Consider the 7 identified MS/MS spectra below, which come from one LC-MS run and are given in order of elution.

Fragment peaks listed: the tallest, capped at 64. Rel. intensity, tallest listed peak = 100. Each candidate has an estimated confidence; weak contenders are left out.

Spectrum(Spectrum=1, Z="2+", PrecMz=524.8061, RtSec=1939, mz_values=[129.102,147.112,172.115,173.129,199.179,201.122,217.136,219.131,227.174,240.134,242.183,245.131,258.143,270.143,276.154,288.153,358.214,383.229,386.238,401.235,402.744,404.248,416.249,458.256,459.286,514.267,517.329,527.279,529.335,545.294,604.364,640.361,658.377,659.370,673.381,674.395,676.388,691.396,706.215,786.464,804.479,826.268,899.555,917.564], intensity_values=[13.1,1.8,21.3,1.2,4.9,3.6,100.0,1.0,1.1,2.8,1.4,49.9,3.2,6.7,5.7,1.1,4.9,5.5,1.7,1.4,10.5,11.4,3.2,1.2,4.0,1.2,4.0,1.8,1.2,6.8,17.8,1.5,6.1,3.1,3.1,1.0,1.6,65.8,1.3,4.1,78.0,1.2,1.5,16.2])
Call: MLISSIKEK (confidence 99%)
Precursor error: -2.1 ppm | Organism: Homo sapiens | Measured neutral mass: 1047.598 Da
Peaks accounted for: 129.102 -> y1-H2O, 147.112 -> y1, 173.129 -> internal IS-CO, 199.179 -> internal LI-CO, 201.122 -> internal IS, 217.136 -> a2, 227.174 -> internal LI, 242.183 -> internal IK, 245.131 -> b2, 258.143 -> y2-H2O, 270.143 -> internal ISS-H2O, 276.154 -> y2, 288.153 -> internal ISS, 358.214 -> b3, 386.238 -> y3-H2O, 401.235 -> internal LISS, 402.744 -> y7++, 404.248 -> y3, 416.249 -> internal SSIK, 458.256 -> internal SIKE, 459.286 -> y8++, 514.267 -> b5-H2O, 517.329 -> y4, 604.364 -> y5, 673.381 -> y6-H2O, 691.396 -> y6, 786.464 -> y7-H2O, 804.479 -> y7, 899.555 -> y8-H2O, 917.564 -> y8

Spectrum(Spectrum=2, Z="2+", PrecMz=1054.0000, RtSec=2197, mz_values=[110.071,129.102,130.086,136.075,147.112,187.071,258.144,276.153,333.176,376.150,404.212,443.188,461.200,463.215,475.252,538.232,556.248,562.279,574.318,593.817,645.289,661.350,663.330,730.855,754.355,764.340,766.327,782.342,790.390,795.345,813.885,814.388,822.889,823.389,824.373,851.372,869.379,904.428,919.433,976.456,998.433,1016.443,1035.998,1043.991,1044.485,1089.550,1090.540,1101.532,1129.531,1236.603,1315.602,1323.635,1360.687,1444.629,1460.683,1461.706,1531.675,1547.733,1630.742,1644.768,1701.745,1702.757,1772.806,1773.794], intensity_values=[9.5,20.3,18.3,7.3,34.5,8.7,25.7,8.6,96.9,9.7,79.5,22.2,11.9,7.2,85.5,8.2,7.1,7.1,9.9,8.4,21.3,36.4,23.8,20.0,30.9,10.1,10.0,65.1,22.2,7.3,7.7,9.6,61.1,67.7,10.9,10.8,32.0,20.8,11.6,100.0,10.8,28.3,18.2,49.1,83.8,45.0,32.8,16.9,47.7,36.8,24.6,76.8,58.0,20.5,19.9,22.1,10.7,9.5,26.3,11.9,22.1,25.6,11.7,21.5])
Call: (+42.01)-EKYPSHSFIGEESVAAGEK (confidence 98%)
Precursor error: -2.4 ppm | Organism: Homo sapiens | Measured neutral mass: 2105.985 Da
Peaks accounted for: 110.071 -> Imm-H, 129.102 -> y1-H2O, 130.086 -> y1-NH3, 136.075 -> Imm-Y, 147.112 -> y1, 187.071 -> internal GE, 258.144 -> y2-H2O, 276.153 -> y2, 333.176 -> y3, 404.212 -> y4, 463.215 -> b3, 475.252 -> y5, 556.248 -> internal PSHSF, 574.318 -> y6, 661.350 -> y7, 730.855 -> y14++, 790.390 -> y8, 813.885 -> y16-H2O++, 814.388 -> y16-NH3++, 822.889 -> y16++, 823.389 -> y16++ isotope, 904.428 -> y17++, 919.433 -> y9, 976.456 -> y10, 1089.550 -> y11, 1236.603 -> y12, 1323.635 -> y13, 1460.683 -> y14, 1547.733 -> y15, 1644.768 -> y16

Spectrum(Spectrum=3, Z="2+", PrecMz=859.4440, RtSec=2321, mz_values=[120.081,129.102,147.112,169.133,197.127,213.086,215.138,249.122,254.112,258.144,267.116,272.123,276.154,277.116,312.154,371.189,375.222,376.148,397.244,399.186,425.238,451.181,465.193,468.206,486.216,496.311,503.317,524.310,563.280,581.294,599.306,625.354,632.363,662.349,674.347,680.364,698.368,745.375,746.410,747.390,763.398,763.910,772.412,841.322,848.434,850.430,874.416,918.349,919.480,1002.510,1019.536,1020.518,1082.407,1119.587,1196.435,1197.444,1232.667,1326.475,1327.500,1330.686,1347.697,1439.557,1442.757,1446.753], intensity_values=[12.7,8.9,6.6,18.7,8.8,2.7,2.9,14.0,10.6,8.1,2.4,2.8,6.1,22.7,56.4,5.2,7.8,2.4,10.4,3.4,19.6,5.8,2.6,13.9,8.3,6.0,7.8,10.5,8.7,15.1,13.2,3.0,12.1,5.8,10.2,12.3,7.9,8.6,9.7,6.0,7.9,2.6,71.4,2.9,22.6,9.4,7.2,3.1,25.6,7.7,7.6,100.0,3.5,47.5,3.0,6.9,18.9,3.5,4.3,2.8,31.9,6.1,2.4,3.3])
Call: SSPVDLVTATDQ(+0.98)KVEK (confidence 99%)
Precursor error: -2.7 ppm | Organism: Homo sapiens | Measured neutral mass: 1716.873 Da
Peaks accounted for: 129.102 -> y1-H2O, 147.112 -> y1, 169.133 -> internal PV-CO, 197.127 -> internal PV, 254.112 -> b3-H2O, 258.144 -> y2-H2O, 272.123 -> b3, 276.154 -> y2, 312.154 -> internal PVD, 371.189 -> b4, 375.222 -> y3, 399.186 -> internal SPVD, 425.238 -> internal PVDL, 468.206 -> b5-H2O, 486.216 -> b5, 503.317 -> y4, 524.310 -> internal PVDLV, 581.294 -> b6-H2O, 599.306 -> b6, 625.354 -> internal PVDLVT, 632.363 -> y5, 674.347 -> y12++, 680.364 -> b7-H2O, 698.368 -> b7, 747.390 -> y6, 763.398 -> y14-H2O++, 763.910 -> y14-NH3++, 772.412 -> y14++, 848.434 -> y7, 850.430 -> p-H2O++, 919.480 -> y8, 1002.510 -> y9-H2O, 1020.518 -> y9, 1119.587 -> y10, 1232.667 -> y11, 1330.686 -> y12-NH3, 1347.697 -> y12, 1446.753 -> y13

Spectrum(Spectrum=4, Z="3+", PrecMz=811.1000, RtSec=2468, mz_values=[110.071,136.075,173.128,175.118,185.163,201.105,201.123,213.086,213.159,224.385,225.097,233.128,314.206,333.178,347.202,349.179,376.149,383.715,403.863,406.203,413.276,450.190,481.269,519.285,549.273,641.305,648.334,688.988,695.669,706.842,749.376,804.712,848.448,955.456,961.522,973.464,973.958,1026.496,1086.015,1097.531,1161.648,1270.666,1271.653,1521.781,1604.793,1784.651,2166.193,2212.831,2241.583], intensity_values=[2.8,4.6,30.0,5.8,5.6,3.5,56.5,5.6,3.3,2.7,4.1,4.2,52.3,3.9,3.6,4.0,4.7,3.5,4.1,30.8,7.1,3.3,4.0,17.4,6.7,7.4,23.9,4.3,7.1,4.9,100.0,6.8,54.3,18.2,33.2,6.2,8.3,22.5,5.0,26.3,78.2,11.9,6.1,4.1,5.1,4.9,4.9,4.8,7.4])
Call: LQVSQQEDITKSLLVTELGSSR (confidence 90%)
Precursor error: -7.6 ppm | Organism: Homo sapiens | Measured neutral mass: 2430.278 Da
Peaks accounted for: 173.128 -> internal SL-CO, 175.118 -> y1, 185.163 -> internal LV-CO, 201.123 -> internal SL, 213.159 -> internal LV, 314.206 -> internal SLL, 349.179 -> y3, 406.203 -> y4, 413.276 -> internal SLLV, 481.269 -> y9++, 519.285 -> y5, 648.334 -> y6, 749.376 -> y7, 848.448 -> y8, 961.522 -> y9, 1161.648 -> y11, 1270.666 -> b11

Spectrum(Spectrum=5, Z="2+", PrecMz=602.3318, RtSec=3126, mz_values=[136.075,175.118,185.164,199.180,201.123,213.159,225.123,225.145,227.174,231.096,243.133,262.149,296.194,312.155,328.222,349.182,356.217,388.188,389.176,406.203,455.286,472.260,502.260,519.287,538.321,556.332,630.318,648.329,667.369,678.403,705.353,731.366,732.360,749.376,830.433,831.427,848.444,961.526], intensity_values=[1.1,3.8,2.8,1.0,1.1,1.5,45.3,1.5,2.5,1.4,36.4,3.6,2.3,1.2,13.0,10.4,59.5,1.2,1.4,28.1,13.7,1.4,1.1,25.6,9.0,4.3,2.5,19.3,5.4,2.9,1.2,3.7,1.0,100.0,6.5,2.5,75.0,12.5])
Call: (+42.01)-SLLVTELGSSR (confidence 99%)
Precursor error: -1.3 ppm | Organism: Homo sapiens | Measured neutral mass: 1202.649 Da
Peaks accounted for: 175.118 -> y1, 185.164 -> internal LV-CO, 199.180 -> internal LL-CO, 201.123 -> internal VT, 213.159 -> internal LV, 225.123 -> b2-H2O, 227.174 -> internal LL, 231.096 -> internal TE, 243.133 -> b2, 262.149 -> y2, 328.222 -> a3, 349.182 -> y3, 356.217 -> b3, 389.176 -> y4-NH3, 406.203 -> y4, 455.286 -> b4, 472.260 -> y9-H2O++, 502.260 -> y5-NH3, 519.287 -> y5, 538.321 -> b5-H2O, 556.332 -> b5, 630.318 -> y6-H2O, 648.329 -> y6, 667.369 -> b6-H2O, 731.366 -> y7-H2O, 749.376 -> y7, 830.433 -> y8-H2O, 848.444 -> y8, 961.526 -> y9

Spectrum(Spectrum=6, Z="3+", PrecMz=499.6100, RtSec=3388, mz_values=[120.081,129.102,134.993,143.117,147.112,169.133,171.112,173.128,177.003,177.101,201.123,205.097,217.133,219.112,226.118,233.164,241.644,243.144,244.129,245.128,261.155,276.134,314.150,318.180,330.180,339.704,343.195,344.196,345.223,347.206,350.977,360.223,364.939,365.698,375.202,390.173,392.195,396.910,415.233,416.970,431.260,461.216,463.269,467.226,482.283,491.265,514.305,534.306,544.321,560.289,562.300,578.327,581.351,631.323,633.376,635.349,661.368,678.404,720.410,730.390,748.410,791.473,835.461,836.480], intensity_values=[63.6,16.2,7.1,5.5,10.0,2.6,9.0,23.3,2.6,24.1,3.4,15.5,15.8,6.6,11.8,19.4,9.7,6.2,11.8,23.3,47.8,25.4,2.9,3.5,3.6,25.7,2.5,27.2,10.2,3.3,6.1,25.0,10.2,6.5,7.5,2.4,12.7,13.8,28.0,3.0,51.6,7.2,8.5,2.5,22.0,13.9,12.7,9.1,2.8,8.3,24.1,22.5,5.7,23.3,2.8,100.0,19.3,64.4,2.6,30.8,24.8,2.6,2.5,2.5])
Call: FPFVAVSIGFAVNK via the M+1 peak (confidence 90%)
Organism: Homo sapiens | Measured neutral mass: 1495.808 Da (M+1 peak)
Peaks accounted for: 120.081 -> Imm-F, 129.102 -> y1-H2O, 143.117 -> internal VA-CO, 147.112 -> y1, 171.112 -> internal VA, 173.128 -> internal SI-CO, 177.101 -> internal GF-CO, 201.123 -> internal SI, 205.097 -> internal GF, 217.133 -> a2, 219.112 -> internal FA, 243.144 -> y2-H2O, 244.129 -> y2-NH3, 245.128 -> b2, 261.155 -> y2, 276.134 -> internal GFA, 318.180 -> y6++, 343.195 -> y3-NH3, 344.196 -> internal PFV, 360.223 -> y3, 375.202 -> internal GFAV, 392.195 -> b3, 415.233 -> internal PFVA, 431.260 -> y4, 463.269 -> a4, 491.265 -> b4, 514.305 -> internal PFVAV, 534.306 -> a5, 562.300 -> b5, 578.327 -> y5, 633.376 -> a6, 635.349 -> y6, 661.368 -> b6, 730.390 -> b7-H2O, 835.461 -> y8

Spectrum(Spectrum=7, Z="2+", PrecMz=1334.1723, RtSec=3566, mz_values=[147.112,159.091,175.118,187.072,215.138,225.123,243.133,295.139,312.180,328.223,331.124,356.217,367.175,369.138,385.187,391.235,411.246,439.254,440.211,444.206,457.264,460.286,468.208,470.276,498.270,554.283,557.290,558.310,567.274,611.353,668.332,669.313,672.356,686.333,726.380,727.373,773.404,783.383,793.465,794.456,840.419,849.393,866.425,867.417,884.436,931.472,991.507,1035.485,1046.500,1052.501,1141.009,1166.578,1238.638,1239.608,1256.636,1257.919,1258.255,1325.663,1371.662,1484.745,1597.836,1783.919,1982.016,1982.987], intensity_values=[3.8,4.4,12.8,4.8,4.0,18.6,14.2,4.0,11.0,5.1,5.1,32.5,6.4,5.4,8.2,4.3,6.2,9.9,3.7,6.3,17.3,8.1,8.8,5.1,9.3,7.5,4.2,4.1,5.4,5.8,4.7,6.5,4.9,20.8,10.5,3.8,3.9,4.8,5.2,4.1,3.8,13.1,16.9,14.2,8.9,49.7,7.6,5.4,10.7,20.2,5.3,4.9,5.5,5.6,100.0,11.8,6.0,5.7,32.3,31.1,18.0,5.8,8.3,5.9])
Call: (+42.01)-SILTDNPTWIIDPIDGTTNFVHR (confidence 99%)
Precursor error: -1.5 ppm | Organism: Homo sapiens | Measured neutral mass: 2666.330 Da
Peaks accounted for: 159.091 -> Imm-W, 175.118 -> y1, 215.138 -> a2, 225.123 -> b2-H2O, 243.133 -> b2, 312.180 -> y2, 328.223 -> a3, 331.124 -> internal TDN, 356.217 -> b3, 367.175 -> internal PTW-H2O, 385.187 -> internal PTW, 411.246 -> y3, 439.254 -> b4-H2O, 444.206 -> internal LTDN, 457.264 -> b4, 498.270 -> internal PTWI, 554.283 -> b5-H2O, 558.310 -> y4, 611.353 -> internal PTWII, 669.313 -> b6-NH3, 672.356 -> y5, 686.333 -> b6, 726.380 -> internal PTWIID, 773.404 -> y6, 783.383 -> b7, 866.425 -> b8-H2O, 884.436 -> b8, 931.472 -> y8, 991.507 -> y17++, 1046.500 -> y9, 1052.501 -> b9-H2O, 1166.578 -> b10-NH3, 1239.608 -> y11-NH3, 1256.636 -> y11, 1325.663 -> p-NH3++, 1371.662 -> y12, 1484.745 -> y13, 1597.836 -> y14, 1783.919 -> y15, 1982.016 -> y17

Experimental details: The sample originates from Homo sapiens. Proteins were cut into peptides with trypsin. The fragmentation method was HCD.